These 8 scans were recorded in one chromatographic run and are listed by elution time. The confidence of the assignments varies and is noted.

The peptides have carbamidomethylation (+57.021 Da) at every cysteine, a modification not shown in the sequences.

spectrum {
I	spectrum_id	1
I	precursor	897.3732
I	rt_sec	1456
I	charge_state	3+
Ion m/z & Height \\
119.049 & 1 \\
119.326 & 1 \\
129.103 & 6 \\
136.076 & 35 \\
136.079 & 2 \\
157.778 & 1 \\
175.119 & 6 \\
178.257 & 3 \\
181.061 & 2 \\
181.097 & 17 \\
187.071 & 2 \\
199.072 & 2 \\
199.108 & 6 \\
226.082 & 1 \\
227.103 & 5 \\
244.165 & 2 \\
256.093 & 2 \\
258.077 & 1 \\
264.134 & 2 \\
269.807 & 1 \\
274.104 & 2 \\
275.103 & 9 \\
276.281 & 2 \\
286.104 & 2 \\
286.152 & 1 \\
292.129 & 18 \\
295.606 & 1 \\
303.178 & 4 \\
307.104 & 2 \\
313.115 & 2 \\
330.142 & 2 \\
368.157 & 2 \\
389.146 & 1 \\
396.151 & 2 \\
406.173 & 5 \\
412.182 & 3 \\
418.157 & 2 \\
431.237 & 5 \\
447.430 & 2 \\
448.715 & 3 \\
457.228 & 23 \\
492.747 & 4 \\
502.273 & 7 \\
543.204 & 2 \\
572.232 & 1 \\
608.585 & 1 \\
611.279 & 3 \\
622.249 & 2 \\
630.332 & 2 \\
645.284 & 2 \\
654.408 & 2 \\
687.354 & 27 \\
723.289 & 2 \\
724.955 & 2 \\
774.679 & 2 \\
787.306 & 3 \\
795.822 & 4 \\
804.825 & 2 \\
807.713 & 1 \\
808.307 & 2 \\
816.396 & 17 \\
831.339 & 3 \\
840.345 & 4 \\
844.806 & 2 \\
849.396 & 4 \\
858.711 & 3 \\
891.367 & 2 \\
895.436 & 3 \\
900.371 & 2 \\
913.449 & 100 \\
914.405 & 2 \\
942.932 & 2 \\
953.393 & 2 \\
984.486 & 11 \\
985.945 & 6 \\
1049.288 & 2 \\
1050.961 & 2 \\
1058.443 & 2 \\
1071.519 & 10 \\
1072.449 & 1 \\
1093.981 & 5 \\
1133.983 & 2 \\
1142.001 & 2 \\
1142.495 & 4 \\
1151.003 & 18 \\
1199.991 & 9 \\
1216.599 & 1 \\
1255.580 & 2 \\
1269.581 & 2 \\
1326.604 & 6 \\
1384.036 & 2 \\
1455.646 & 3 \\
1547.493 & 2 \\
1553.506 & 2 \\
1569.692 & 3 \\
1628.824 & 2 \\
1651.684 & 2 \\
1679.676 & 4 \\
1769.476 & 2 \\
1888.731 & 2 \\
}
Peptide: YQNSESGEKNEGS[+79.9663]ESAPEGQAQQR
Assignment confidence: 98%
Close rivals: none found
Protein: Y-box-binding protein 1 (Ybx1, P62960)
Species: Mus musculus
Neutral mass: 2689.098 Da
Cleavage: one end was not made by the enzyme
Marked peaks:
175.119,y1 +R
303.178,y2 +Q
431.237,y3 +Q
502.273,y4 +A
630.332,y5 +Q
687.354,y6 +G
816.396,y7 +E
913.449,y8 +P
457.228,y8 2+
984.486,y9 +A
492.747,y9 2+
1071.519,y10 +S
1199.991,y22 2+
292.129,b2 +YQ
406.173,b3 +N
622.249,b5 +SE
286.152,y2-NH3
895.436,y8-H2O
448.715,y8-NH3 2+
1269.581,y12-H3PO4
1326.604,y13-H3PO4
1455.646,y14-H3PO4
1569.692,y15-H3PO4
849.396,y16-H3PO4 2+
985.945,y19-H3PO4 2+
1093.981,y21-H3PO4 2+
1151.003,y22-H3PO4 2+
275.103,b2-NH3
389.146,b3-NH3
804.825,b15-H3PO4 2+
844.806,b15-H2O 2+
1679.676,b16-H3PO4
840.345,b16-H3PO4 2+
953.393,b18-H3PO4 2+
264.134,a2
891.367,p-H2O 3+
187.071,internal GE
199.108,internal PE-CO
227.103,internal PE
256.093,internal ESG-H2O
274.104,internal ESG
330.142,internal QNS
412.182,internal PEGQ
418.157,internal NSES
611.279,internal PEGQAQ
136.076,imm(Y)

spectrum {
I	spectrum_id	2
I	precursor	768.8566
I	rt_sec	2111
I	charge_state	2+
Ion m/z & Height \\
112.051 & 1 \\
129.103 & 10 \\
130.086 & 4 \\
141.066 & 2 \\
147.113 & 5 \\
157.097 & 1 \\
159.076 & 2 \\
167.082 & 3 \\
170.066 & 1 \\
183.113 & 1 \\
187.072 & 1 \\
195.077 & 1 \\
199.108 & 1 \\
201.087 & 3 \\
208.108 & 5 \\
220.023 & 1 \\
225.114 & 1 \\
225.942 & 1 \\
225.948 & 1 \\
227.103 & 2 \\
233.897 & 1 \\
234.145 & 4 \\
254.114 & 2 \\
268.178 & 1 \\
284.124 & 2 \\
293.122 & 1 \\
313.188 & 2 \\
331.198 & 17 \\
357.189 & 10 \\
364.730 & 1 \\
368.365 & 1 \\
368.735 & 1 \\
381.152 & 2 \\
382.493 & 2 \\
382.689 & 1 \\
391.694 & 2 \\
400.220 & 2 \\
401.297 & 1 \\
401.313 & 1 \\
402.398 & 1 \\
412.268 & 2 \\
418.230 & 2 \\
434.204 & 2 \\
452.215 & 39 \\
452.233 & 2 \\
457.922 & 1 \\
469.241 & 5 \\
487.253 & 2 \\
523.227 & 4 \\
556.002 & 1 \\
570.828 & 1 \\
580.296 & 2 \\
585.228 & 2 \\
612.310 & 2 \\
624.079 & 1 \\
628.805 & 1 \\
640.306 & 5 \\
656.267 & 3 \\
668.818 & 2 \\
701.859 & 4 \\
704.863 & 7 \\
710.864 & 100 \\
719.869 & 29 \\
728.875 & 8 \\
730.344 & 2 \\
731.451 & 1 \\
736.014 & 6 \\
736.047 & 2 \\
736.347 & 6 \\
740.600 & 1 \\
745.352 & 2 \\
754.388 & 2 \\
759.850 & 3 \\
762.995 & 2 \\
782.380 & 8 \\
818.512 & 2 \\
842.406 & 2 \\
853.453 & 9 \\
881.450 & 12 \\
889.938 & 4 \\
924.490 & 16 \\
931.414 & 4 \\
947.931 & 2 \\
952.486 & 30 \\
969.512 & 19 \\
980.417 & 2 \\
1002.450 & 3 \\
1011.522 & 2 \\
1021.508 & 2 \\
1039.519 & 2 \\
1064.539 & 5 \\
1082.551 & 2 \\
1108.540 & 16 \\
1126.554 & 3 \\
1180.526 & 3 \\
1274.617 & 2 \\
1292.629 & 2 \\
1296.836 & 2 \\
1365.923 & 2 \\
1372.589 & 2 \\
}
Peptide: AERPGEAAVASS[+79.9663]PSK
Assignment confidence: 98%
Close rivals: none found
Protein: Myristoylated alanine-rich C-kinase substrate (Marcks, P26645)
Species: Mus musculus
Neutral mass: 1535.699 Da
Cleavage: one end was not made by the enzyme
Marked peaks:
147.113,y1 +K
234.145,y2 +S
331.198,y3 +P
585.228,y5 +SS[+79.9663]
656.267,y6 +A
1180.526,y12
668.818,y13 2+ +R
201.087,b2 +AE
357.189,b3 +R
640.306,b6 +PGE
782.380,b8 +AA
391.694,b8 2+
881.450,b9 +V
952.486,b10 +A
1039.519,b11 +S
129.103,y1-H2O
130.086,y1-NH3
313.188,y3-H2O
400.220,y4-H3PO4
487.253,y5-H3PO4
1082.551,y12-H3PO4
382.689,b8-H2O 2+
1021.508,b11-H2O
1108.540,b12-H3PO4
1292.629,b14-H3PO4
1372.589,b14-H2O
612.310,a6
754.388,a8
853.453,a9
924.490,a10
1011.522,a11
719.869,p-H3PO4 2+
759.850,p-H2O 2+
284.124,internal PGE

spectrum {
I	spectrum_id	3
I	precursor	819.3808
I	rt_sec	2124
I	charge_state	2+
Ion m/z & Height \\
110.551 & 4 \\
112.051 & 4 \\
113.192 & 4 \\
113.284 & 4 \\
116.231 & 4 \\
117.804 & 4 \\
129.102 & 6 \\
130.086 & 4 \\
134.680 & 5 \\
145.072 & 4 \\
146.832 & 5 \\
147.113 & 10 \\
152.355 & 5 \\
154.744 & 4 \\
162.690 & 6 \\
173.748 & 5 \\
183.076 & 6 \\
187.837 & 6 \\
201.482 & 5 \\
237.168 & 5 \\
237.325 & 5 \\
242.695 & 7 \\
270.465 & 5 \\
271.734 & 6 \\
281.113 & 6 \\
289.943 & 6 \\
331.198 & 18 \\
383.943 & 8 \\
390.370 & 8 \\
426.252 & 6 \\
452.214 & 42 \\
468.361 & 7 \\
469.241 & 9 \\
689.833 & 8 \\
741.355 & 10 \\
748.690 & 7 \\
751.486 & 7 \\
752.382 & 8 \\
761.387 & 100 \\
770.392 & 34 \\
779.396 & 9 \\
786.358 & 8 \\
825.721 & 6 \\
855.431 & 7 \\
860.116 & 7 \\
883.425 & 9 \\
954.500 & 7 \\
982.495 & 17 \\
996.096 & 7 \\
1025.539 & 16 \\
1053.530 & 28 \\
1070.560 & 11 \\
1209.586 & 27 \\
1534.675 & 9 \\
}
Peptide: TAERPGEAAVASS[+79.9663]PSK
Assignment confidence: 75%
Close rivals: TAERPGEAAVAS[+79.9663]SPSK, 10%
Protein: Myristoylated alanine-rich C-kinase substrate (Marcks, P26645)
Species: Mus musculus
Neutral mass: 1636.747 Da
Marked peaks for the first candidate:
147.113,y1 +K
331.198,y3 +PS
741.355,b7
883.425,b9 +AA
982.495,b10 +V
1053.530,b11 +A
129.102,y1-H2O
130.086,y1-NH3
1209.586,b13-H3PO4
855.431,a9
954.500,a10
1025.539,a11
770.392,p-H3PO4 2+

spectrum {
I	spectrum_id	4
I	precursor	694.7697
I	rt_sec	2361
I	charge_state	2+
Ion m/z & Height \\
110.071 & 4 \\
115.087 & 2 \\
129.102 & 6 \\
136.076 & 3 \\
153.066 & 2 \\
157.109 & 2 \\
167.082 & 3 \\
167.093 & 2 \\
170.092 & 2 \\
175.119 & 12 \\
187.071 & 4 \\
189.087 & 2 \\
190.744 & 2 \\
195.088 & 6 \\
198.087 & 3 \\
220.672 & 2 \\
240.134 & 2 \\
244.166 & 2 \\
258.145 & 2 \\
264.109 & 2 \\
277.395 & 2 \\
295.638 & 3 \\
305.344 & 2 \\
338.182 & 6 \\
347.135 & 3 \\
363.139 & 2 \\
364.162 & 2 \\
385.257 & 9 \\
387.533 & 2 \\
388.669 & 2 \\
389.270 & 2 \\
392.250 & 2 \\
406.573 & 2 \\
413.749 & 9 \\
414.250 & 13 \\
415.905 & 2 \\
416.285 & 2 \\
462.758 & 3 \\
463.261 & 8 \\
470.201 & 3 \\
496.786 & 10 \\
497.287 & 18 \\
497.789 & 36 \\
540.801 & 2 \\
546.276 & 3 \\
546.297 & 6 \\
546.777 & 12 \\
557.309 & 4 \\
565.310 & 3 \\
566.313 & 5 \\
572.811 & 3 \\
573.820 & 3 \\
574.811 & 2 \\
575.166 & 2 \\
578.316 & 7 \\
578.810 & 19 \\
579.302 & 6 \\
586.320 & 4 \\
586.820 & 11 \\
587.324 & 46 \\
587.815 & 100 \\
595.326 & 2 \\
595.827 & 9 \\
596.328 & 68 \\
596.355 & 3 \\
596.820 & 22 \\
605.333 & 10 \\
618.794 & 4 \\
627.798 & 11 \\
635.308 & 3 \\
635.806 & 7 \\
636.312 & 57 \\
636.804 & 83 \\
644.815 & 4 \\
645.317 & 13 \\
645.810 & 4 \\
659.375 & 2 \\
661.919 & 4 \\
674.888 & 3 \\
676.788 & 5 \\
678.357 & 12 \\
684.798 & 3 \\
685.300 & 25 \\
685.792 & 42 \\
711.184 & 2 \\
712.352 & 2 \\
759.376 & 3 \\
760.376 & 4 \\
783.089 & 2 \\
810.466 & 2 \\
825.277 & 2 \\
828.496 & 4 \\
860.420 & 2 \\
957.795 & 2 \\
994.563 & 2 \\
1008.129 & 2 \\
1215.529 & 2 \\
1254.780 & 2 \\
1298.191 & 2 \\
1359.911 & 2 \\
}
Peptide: no reliable match
Neutral mass: 1387.525 Da

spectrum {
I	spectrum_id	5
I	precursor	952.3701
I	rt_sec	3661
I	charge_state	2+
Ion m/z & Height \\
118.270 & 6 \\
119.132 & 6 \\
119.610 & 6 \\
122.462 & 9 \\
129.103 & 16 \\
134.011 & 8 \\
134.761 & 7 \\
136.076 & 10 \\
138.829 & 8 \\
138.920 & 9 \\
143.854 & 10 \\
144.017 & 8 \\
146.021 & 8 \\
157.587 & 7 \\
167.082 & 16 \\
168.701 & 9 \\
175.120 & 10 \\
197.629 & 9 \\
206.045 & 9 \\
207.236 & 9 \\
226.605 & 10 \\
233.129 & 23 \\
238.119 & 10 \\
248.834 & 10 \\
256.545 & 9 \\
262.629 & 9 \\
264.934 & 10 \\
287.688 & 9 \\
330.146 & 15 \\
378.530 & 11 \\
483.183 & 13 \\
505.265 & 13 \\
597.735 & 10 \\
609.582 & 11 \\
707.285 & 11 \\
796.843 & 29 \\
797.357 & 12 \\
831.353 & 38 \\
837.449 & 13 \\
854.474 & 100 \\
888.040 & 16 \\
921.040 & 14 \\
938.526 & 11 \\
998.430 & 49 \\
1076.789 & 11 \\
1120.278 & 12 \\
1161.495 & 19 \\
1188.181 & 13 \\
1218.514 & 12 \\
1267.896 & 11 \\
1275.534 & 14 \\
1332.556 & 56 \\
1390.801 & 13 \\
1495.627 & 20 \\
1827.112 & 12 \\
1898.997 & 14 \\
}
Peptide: SGS[+79.9663]PYGGGYGSGGGSGGYGSR
Assignment confidence: 85%
Close rivals: S[+79.9663]GSPYGGGYGSGGGSGGYGSR, 10%
Neutral mass: 1902.726 Da
Cleavage: one end was not made by the enzyme
Marked peaks for the first candidate:
175.120,y1 +R
797.357,y9
998.430,y12 +GSG
1161.495,y13 +Y
1218.514,y14 +G
1275.534,y15 +G
1332.556,y16 +G
1495.627,y17 +Y
796.843,y18 2+ +P
831.353,y19-H3PO4 2+
136.076,imm(Y)

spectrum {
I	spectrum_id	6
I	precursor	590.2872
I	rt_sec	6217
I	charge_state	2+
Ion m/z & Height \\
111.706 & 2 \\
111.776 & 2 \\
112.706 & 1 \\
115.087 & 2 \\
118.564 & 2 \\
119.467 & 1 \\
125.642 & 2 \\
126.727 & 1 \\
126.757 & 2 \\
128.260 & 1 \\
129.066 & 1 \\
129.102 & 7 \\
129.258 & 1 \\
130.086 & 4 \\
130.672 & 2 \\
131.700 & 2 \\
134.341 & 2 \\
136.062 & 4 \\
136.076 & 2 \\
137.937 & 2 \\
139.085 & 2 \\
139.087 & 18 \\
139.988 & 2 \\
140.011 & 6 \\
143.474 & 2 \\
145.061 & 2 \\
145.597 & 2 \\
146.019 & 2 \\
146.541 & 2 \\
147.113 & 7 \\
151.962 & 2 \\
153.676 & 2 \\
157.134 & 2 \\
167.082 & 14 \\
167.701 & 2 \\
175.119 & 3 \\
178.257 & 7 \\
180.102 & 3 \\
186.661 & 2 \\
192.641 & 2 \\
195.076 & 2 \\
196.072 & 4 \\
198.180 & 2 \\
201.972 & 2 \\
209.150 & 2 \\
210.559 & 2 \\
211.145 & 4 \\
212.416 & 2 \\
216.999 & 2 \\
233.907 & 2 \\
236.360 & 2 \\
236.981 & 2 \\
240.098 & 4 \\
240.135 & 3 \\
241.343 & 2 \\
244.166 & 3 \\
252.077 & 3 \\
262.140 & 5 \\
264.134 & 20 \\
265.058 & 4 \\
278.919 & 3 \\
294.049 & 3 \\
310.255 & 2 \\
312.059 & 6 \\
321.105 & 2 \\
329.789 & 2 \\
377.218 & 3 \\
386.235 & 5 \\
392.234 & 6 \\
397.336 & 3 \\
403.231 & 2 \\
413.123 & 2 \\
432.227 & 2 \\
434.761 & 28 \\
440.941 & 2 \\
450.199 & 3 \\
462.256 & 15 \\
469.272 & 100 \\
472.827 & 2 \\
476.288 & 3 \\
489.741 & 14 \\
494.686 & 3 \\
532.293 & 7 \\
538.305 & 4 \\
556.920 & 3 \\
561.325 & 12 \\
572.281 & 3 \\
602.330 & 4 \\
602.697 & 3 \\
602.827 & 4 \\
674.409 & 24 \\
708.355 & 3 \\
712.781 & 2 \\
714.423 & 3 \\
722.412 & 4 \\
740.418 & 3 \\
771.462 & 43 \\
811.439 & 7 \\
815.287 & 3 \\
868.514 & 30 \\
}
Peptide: GSS[+79.9663]PPIVSLDK
Assignment confidence: 99%
Close rivals: none found
Protein: Sal-like protein 3 (Sall3, Q62255)
Species: Mus musculus
Neutral mass: 1178.560 Da
Cleavage: one end was not made by the enzyme
Marked peaks:
147.113,y1 +K
262.140,y2 +D
462.256,y4 +SL
561.325,y5 +V
674.409,y6 +I
771.462,y7 +P
386.235,y7 2+
868.514,y8 +P
434.761,y8 2+
145.061,b2 +GS
312.059,b3 +S[+79.9663]
129.102,y1-H2O
130.086,y1-NH3
469.272,y9-H3PO4 2+
294.049,b3-H2O
211.145,internal PI
265.058,internal S[+79.9663]P

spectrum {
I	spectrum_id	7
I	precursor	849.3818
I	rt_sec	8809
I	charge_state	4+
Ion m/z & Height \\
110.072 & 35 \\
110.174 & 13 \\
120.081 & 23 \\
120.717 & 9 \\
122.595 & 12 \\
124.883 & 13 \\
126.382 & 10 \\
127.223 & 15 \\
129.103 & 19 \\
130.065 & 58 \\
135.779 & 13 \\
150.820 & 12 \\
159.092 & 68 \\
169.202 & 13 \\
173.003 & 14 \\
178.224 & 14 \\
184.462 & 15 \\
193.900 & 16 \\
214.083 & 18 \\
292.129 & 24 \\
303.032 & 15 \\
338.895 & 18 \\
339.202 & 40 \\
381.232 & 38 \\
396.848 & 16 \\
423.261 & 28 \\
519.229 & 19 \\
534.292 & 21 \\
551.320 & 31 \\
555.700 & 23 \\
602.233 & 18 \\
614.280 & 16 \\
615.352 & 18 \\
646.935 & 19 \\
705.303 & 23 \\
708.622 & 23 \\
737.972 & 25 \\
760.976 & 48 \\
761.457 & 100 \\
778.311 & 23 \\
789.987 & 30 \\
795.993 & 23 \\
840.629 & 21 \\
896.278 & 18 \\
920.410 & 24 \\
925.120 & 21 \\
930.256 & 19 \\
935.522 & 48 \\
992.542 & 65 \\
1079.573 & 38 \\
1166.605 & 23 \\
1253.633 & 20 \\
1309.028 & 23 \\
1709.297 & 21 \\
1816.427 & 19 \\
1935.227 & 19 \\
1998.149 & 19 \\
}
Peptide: PQS[+79.9663]HSSGDFSLLHDHETWSSSGSSPIQYLK
Assignment confidence: 40%
Close rivals: PQSHSS[+79.9663]GDFSLLHDHETWSSSGSSPIQYLK, 25%; PQSHS[+79.9663]SGDFSLLHDHETWSSSGSSPIQYLK, 25%; none of these, 10%
Protein: Girdin (Ccdc88a, Q5SNZ0)
Species: Mus musculus
Neutral mass: 3393.498 Da
Marked peaks for the first candidate:
423.261,y3 +YLK
551.320,y4 +Q
761.457,y6 +PI
381.232,y6 2+
935.522,y8 +SS
992.542,y9 +G
1079.573,y10 +S
1166.605,y11 +S
1253.633,y12 +S
555.700,b10 2+
129.103,y1-H2O
534.292,y4-NH3
519.229,b5-H3PO4
778.311,b8-H3PO4
1309.028,b24-NH3 2+
292.129,internal QY
339.202,internal PIQ
615.352,internal PIQYL
110.072,imm(H)
120.081,imm(F)
159.092,imm(W)

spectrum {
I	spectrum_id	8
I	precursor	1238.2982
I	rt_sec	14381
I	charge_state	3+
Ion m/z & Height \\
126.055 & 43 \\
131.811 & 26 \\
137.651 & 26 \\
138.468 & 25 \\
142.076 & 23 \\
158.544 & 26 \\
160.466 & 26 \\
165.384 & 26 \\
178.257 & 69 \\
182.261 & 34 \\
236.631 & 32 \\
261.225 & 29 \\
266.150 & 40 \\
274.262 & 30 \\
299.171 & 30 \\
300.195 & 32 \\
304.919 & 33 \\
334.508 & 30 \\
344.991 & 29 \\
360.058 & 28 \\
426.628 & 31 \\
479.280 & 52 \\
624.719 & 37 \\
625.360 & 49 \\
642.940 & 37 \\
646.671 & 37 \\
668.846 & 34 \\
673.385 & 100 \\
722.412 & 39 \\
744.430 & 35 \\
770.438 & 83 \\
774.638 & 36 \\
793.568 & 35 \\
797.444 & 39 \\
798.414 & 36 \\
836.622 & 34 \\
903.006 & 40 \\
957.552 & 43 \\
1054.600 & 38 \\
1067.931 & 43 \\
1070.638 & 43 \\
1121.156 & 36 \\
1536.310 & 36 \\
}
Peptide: APTGAPS[+79.9663]PGPPS[+79.9663]PGPVVLPAPPAPPPPPPPPPPLPPSR with an M+1 precursor
Assignment confidence: 55%
Close rivals: none of these, 45%
Neutral mass: 3711.873 Da (M+1 peak)
Marked peaks:
957.552,y9
479.280,y9 2+
1054.600,y10 +P
673.385,y13 2+ +PPP
770.438,y15 2+ +PP
903.006,y18 2+ +PPA
797.444,y16-NH3 2+
266.150,internal PAP

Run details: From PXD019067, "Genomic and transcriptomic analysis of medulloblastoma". In terms of species, the sample is from Mus musculus. Protease used: trypsin. The measurements were made on LTQ Orbitrap Elite.